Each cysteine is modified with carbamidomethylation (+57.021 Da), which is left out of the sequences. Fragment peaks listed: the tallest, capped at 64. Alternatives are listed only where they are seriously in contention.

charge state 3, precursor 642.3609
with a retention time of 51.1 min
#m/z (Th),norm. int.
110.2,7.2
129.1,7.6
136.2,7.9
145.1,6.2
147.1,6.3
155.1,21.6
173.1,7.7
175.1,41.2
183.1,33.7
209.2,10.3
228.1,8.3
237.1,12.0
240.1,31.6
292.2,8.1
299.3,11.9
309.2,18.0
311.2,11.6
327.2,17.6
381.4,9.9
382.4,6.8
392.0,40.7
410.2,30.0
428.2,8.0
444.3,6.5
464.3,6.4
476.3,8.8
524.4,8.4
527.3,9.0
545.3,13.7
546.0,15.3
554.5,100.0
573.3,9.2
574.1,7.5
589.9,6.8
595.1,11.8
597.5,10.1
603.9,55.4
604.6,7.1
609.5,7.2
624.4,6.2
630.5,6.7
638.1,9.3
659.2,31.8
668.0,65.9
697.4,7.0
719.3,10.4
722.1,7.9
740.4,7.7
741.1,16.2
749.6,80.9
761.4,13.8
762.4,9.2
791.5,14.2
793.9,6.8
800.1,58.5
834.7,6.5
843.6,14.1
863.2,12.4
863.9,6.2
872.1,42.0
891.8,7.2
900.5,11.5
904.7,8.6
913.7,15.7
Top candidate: [+26.0157]-VGGSTYQVPVEVRPVRR
Match probability: 85%
PTMs: an acetaldehyde adduct on the N-terminus
Monoisotopic mass: 1924.0643 Da
Error: -1.8 ppm
Intensity explained: 62%
Observed mass: 1924.061 Da
Order not shown by the fragments: P9-E11, V12-R13, P14-R16
Ion assignments: 175.1 -> y1, 527.3 -> y4, 392.0 -> y6++, 554.5 -> y9++, 603.9 -> y10++, 668.0 -> y11++, 749.6 -> y12++, 800.1 -> y13++, 843.6 -> y14++, 872.1 -> y15++, 900.5 -> y16++, 183.1 -> b2, 240.1 -> b3, 327.2 -> b4, 428.2 -> b5, 719.3 -> b7, 863.2 -> y15-H2O++, 309.2 -> b4-H2O, 573.3 -> b6-H2O, 155.1 -> a2, 299.3 -> a4, 136.2 -> imm. Y

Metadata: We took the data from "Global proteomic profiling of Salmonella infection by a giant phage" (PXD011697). The analysed material came from Salmonella phage SPN3US. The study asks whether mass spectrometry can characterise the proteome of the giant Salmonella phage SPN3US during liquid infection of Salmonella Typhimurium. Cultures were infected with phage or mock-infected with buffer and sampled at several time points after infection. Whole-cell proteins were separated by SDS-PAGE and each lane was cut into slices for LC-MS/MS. Recorded for this sample: material: cells; medium: M9CA medium with glucose. Proteolytic enzyme: trypsin. Acquired on Orbitrap Fusion Lumos. Low-resolution MS/MS; allow 0.5 m/z on fragment masses.